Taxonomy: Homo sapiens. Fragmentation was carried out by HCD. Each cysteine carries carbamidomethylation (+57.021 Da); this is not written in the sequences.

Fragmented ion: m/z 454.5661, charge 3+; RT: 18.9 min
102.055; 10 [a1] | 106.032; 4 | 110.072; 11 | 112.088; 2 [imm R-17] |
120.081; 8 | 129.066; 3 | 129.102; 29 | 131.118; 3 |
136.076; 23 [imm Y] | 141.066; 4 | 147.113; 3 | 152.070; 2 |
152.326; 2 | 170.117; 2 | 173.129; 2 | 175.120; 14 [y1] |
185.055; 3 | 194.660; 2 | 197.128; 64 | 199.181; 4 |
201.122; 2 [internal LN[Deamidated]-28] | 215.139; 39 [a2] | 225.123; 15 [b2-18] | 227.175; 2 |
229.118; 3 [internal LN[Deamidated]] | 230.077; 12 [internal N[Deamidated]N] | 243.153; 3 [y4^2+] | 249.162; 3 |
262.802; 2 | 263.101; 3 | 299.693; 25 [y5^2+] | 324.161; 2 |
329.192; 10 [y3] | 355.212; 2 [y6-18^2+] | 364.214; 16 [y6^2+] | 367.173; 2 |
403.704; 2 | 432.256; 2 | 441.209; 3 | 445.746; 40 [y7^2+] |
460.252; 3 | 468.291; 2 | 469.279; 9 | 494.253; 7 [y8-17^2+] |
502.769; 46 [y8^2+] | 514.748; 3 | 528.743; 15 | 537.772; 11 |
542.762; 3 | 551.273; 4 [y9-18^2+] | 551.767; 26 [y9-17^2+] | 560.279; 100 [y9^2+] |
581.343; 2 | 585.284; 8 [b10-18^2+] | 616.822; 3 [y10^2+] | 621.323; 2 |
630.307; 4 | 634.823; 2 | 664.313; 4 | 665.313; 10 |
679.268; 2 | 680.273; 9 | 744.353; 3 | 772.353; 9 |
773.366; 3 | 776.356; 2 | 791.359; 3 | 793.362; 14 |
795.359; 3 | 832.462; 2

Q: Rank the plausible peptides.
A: ELN[Deamidated]NYEIRPGR (98%)

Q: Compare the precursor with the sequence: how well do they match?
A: theoretical_mz=454.5651; error=+2.2 ppm.

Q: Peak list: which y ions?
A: y1, y3, y4, y5, y6, y7, y8, y9 and y10.

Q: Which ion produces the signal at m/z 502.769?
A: The ion at m/z 502.769 is y8^2+, corresponding to the last 8 residues (NYEIRPGR), charge 2+.